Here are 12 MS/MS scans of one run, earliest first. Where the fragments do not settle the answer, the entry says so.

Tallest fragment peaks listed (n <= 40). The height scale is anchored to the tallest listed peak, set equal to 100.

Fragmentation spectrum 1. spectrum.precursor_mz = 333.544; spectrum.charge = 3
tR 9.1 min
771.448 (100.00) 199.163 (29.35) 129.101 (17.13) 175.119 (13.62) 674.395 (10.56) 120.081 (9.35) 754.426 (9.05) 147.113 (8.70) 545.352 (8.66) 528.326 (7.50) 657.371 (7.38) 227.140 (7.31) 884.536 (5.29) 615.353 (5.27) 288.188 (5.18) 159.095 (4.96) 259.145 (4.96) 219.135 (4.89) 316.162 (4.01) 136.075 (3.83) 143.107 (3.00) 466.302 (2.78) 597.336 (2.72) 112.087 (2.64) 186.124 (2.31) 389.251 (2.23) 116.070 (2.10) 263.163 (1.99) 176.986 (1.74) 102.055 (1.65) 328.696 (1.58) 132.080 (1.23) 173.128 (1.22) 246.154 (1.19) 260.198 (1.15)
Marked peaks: y1 = 175.12 | y4 = 545.35 | y5 = 674.40 | y6 = 771.45 | y7 = 884.54 | y4-NH3 = 528.33 | y5-NH3 = 657.37 | y5-H2O^2 = 328.70 | y6-NH3 = 754.43 | PETLR internal = 597.34 | imm. E = 102.06 | imm. R-NH3 = 112.09
First choice: LLPETLRR at M+1 (99%)
Molecular formula: C44H80N14O12
Calculated mass: 996.6080 Da

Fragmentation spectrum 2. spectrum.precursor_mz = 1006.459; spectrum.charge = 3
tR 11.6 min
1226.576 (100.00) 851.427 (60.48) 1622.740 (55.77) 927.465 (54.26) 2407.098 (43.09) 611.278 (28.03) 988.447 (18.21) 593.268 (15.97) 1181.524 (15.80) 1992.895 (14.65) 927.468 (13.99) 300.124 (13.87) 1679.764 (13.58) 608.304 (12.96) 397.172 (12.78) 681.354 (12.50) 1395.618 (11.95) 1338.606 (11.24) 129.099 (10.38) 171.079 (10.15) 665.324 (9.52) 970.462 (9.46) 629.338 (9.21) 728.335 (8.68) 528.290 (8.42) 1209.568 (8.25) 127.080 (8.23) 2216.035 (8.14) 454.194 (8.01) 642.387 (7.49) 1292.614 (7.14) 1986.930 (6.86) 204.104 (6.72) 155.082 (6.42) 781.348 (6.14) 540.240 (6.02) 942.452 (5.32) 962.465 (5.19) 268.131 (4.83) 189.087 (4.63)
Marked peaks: y6 = 528.29 | y7 = 629.34 | y10 = 927.47 | y13 = 1226.58 | y17 = 1622.74 | y18 = 1679.76 | y25 = 2407.10 | b2 = 155.08 | b3 = 268.13 | b7 = 540.24 | b8 = 611.28 | b10 = 781.35 | b15 = 1338.61 | b16 = 1395.62 | b8-H2O = 593.27 | b12-H2O = 988.45 | PP[Oxidation]GE internal = 397.17
First choice: GPP[Oxidation]GASGAP[Oxidation]GPQGFQGPP[Oxidation]GEP[Oxidation]GEP[Oxidation]GQTGPAGAR (35%)

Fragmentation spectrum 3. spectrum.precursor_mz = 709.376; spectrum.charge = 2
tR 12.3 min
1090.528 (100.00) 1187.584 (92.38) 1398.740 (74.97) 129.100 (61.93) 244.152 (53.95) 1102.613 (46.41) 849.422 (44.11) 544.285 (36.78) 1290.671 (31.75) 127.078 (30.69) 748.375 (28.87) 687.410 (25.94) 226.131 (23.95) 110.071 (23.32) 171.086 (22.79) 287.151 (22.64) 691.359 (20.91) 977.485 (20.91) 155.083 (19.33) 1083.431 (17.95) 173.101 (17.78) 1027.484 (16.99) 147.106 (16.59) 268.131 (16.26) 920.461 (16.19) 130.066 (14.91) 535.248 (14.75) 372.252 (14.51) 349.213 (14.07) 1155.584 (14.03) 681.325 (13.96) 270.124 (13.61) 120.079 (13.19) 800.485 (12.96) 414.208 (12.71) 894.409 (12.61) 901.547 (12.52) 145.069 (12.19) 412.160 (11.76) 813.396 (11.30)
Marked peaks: y6 = 687.41 | y7 = 800.49 | y8 = 901.55 | y11 = 1102.61 | b4-NH3 = 412.16 | b8-H2O = 813.40 | b10-H2O = 1027.48 | b11-H2O = 1155.58 | a2 = 287.15
First choice: QWGGSTLTVDKPK at M+1 (90%)
Molecular formula: C63H101N17O20
Calculated mass: 1415.7409 Da

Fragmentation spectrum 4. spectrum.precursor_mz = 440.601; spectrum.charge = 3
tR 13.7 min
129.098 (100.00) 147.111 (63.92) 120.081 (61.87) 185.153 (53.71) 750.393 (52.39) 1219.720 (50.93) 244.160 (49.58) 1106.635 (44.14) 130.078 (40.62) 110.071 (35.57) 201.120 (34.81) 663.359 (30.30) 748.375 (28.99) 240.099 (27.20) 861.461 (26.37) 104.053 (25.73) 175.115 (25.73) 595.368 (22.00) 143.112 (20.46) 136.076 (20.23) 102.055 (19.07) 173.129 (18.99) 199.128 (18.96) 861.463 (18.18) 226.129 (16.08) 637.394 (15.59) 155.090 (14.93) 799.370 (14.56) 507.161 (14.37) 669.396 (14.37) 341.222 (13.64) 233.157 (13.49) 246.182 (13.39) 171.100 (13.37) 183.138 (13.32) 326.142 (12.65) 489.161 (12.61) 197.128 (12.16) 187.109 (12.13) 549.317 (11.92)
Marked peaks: y1 = 147.11 | y2 = 246.18 | y6^2 = 341.22 | y10 = 1106.64 | y11 = 1219.72
First choice: VIDRPGPPQLVK at M+1 (45%)

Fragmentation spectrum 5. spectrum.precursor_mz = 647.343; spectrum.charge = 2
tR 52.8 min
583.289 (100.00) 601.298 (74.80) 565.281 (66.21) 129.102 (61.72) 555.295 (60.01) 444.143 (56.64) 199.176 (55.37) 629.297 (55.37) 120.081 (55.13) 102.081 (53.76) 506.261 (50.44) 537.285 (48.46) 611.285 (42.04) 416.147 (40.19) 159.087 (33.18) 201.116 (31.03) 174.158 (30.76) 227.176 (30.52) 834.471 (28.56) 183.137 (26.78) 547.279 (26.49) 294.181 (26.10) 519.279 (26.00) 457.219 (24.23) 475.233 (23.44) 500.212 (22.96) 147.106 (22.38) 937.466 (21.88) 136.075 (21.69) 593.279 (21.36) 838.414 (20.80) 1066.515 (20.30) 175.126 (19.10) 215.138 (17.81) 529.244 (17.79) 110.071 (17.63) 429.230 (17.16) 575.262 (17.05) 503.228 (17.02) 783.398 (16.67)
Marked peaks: y2 = 294.18 | y4 = 506.26 | y7 = 838.41 | y8 = 937.47 | y9 = 1066.52 | b2 = 227.18 | y1-H2O = 129.10 | imm. F = 120.08
First choice: LLEVNAFPDFK at M+1 (70%)

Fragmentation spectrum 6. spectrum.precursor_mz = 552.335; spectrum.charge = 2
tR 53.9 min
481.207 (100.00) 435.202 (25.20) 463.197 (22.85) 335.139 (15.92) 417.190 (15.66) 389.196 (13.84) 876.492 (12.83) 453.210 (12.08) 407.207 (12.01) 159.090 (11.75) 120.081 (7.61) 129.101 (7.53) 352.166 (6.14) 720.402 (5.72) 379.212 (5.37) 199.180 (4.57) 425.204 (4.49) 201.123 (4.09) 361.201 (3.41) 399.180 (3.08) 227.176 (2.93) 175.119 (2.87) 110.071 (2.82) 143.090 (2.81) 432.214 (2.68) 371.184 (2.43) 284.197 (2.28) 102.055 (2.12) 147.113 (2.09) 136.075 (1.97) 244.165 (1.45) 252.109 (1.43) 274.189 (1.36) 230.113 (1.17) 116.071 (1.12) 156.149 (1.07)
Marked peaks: y1 = 175.12 | y2 = 274.19 | y6 = 720.40 | y8 = 876.49 | b2 = 227.18 | b3 = 284.20 | a2 = 199.18 | imm. E = 102.06 | imm. F = 120.08
First choice: ILGVIGFEVR at M+1 (80%)

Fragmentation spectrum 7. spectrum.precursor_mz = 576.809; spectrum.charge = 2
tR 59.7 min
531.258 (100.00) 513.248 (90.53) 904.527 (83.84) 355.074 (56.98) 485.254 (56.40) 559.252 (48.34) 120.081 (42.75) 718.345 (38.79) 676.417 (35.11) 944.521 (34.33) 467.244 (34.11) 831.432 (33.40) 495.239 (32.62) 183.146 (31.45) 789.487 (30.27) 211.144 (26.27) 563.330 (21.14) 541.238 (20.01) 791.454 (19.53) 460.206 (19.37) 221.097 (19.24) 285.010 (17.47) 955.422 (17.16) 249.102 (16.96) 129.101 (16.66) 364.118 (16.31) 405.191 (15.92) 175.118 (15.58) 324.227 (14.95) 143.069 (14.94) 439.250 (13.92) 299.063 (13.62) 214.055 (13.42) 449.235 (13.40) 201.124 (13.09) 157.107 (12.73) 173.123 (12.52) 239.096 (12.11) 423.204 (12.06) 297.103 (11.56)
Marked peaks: y1 = 175.12 | y4 = 563.33 | y5 = 676.42 | y7 = 904.53 | b3 = 364.12 | b6 = 718.35 | b7 = 831.43 | y1-H2O = 157.11 | a2 = 221.10 | imm. F = 120.08
First choice: TM[Oxidation]DLLQLFR (99%)
Molecular formula: C51H85N13O15S
Calculated mass: 1151.6009 Da
Cleavage: one end was not made by the enzyme

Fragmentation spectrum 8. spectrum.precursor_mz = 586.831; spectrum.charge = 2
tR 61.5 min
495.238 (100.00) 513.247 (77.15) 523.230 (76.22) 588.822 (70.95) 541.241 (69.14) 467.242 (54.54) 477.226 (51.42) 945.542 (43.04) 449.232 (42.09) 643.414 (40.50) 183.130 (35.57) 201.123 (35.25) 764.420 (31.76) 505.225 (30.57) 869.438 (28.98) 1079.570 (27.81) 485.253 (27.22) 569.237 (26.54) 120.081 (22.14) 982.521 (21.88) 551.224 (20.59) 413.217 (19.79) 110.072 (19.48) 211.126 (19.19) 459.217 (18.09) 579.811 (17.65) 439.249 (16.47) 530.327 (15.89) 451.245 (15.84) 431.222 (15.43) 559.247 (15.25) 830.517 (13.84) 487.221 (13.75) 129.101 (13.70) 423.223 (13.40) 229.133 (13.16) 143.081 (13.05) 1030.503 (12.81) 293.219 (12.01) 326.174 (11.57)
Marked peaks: y4 = 530.33
First choice: KESQPALELR at M+2 (55%)

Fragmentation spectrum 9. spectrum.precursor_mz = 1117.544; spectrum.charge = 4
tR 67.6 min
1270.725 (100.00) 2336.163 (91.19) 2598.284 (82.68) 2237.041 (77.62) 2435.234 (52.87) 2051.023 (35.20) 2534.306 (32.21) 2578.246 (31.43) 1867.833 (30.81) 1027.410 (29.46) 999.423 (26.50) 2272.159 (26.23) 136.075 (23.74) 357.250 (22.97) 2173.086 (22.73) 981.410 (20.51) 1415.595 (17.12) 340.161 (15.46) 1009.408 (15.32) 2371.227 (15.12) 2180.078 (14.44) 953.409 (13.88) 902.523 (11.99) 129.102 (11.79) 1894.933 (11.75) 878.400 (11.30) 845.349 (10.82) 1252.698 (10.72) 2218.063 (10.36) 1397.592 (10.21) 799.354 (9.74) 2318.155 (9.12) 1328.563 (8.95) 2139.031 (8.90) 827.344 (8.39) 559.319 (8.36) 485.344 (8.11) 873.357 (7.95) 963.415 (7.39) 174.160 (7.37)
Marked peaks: y3 = 357.25 | y4 = 485.34 | y15 = 1894.93 | y17 = 2051.02 | y18 = 2180.08 | y20 = 2336.16 | y21 = 2435.23 | y22 = 2598.28 | y1-H2O = 129.10 | y19-CH4SO = 2173.09 | y20-CH4SO = 2272.16 | y20-H2O = 2318.16 | y21-CH4SO = 2371.23 | y22-CH4SO = 2534.31 | PAGN internal = 340.16 | imm. Y = 136.08
First choice: CTNGAVYLICEYSPAGNIYVVGEGVTDHYM[Oxidation]LYEQNVKPLK (40%)

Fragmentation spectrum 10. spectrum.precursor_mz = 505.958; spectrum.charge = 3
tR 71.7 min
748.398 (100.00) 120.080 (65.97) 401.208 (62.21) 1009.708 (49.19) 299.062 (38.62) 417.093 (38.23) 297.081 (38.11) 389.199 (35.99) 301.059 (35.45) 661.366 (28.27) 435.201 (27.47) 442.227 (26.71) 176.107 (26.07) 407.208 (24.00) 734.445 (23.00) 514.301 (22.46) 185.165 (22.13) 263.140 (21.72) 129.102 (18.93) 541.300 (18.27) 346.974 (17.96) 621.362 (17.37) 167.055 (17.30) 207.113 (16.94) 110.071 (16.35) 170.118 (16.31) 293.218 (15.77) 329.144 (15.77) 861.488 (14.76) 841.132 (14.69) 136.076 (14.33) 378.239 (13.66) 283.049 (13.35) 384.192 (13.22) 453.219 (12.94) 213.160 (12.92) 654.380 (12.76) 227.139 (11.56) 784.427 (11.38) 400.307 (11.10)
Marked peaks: y3 = 401.21 | y4 = 514.30 | y5 = 661.37 | y6 = 748.40 | y7 = 861.49 | b2 = 213.16 | b5 = 541.30 | b6 = 654.38 | y3-NH3 = 384.19 | a2 = 185.17 | AEQ internal = 329.14 | LAEQ internal = 442.23 | imm. F = 120.08
First choice: VLAEQILSFLPER at M+1 (99%)
Molecular formula: C70H115N17O20
Calculated mass: 1513.8504 Da

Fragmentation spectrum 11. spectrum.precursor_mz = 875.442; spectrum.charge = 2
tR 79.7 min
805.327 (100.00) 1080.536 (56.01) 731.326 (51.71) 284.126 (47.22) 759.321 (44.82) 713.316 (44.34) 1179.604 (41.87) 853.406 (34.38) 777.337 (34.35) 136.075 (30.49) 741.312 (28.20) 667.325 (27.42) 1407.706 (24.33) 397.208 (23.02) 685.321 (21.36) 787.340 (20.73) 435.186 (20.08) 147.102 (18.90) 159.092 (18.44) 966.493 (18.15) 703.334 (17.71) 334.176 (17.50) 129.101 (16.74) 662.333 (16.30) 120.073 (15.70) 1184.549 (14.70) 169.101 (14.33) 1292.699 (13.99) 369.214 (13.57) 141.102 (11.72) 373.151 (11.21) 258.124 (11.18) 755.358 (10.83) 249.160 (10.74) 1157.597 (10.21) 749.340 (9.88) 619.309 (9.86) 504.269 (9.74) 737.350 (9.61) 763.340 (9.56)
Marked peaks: y4 = 504.27 | y5 = 667.33 | y6 = 853.41 | y7 = 966.49 | y8 = 1080.54 | y9 = 1179.60 | y10 = 1292.70 | y11 = 1407.71 | y1-H2O = 129.10 | PAD internal = 284.13 | PADL internal = 397.21 | imm. Y = 136.08 | imm. W = 159.09
First choice: SSPADLVNLWYDEIK (99%)
Molecular formula: C80H120N18O26
Calculated mass: 1748.8621 Da
Cleavage: one end was not made by the enzyme

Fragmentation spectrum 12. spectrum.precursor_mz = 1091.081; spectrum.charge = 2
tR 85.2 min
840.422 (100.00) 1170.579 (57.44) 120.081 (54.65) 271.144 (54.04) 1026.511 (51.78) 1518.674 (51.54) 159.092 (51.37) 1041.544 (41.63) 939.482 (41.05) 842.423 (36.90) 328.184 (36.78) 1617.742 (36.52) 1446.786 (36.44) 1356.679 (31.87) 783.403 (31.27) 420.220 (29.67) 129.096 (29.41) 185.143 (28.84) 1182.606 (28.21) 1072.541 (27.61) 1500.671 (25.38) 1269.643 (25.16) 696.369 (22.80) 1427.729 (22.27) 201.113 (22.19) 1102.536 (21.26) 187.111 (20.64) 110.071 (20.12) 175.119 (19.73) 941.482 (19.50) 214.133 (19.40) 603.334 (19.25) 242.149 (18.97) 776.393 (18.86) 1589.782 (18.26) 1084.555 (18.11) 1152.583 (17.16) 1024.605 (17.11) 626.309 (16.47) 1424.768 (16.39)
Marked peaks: y1 = 175.12 | y8 = 1041.54 | y9 = 1170.58 | y10 = 1356.68 | y11 = 1427.73 | b15^2 = 939.48 | y9-H2O = 1152.58 | y12-H2O^2 = 783.40 | b10-NH3^2 = 626.31 | imm. W = 159.09
First choice: TRPELRAWEERPREAQR at M+1 (75%)

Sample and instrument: Protein cleavage by trypsin.